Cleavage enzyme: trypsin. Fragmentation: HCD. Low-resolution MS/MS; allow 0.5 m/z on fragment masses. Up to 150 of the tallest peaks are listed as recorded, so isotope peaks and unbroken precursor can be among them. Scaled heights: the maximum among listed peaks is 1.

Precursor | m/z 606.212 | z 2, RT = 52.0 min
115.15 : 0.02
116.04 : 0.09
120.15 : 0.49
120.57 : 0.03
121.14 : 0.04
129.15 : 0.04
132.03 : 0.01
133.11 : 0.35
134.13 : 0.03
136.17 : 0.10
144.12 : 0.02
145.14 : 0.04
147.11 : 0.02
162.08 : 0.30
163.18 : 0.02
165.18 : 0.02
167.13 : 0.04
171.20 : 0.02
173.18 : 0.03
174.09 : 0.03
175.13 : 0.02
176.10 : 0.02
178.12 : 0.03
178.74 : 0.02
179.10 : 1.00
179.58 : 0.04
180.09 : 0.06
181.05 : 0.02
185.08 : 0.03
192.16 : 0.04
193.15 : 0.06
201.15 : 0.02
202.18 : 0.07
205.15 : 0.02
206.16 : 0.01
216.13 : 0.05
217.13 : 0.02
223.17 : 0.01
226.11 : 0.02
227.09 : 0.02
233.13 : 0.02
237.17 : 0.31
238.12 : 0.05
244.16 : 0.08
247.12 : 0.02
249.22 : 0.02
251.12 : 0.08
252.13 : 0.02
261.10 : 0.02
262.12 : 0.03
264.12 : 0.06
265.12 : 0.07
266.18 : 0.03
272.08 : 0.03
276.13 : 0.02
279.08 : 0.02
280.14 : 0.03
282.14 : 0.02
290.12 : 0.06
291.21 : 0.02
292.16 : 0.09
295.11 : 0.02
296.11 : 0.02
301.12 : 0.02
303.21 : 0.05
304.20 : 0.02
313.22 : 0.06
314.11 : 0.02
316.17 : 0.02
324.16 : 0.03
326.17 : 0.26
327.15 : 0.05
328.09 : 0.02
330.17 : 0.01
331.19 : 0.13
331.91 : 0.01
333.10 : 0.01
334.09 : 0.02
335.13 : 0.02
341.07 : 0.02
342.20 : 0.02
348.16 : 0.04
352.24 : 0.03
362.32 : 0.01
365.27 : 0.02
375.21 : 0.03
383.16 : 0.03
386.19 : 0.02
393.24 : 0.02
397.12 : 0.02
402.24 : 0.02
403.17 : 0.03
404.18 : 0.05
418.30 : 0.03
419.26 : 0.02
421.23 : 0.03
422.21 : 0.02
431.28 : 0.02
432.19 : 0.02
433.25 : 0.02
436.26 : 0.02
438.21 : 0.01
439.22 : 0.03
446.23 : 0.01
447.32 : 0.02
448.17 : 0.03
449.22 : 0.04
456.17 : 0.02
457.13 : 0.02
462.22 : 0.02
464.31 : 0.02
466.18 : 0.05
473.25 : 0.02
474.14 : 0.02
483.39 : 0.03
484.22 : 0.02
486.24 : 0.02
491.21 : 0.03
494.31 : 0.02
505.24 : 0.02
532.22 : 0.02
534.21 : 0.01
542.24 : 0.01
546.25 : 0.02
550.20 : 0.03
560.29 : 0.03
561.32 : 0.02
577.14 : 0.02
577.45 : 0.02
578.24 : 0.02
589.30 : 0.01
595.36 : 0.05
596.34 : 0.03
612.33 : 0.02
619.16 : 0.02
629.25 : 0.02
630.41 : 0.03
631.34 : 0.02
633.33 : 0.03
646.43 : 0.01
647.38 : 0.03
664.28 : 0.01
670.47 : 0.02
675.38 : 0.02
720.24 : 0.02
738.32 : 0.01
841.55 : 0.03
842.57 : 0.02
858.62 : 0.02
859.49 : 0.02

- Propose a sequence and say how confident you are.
  1) TYSNEC(cam)MFC(cam)	secure, 99%

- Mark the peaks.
  179.10 -> y1, 120.15 -> immonium F, 237.17 -> a2, 162.08 -> y1-NH3, 326.17 -> y2, 136.17 -> immonium Y, 265.12 -> b2, 595.36 -> b5, 466.18 -> b4, 449.22 -> b4-NH3, 439.22 -> y3-H2O, 324.16 -> a3, 352.24 -> b3, 334.09 -> b3-H2O

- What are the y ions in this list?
  y1 and y2.

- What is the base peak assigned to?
  The m/z 179.10 peak is y1, meaning the last residue (C), charge 1+.

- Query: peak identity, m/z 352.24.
  m/z 352.24: b3, the first 3 residues (TYS), charge 1+.

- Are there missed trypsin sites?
  Missed cleavages: none.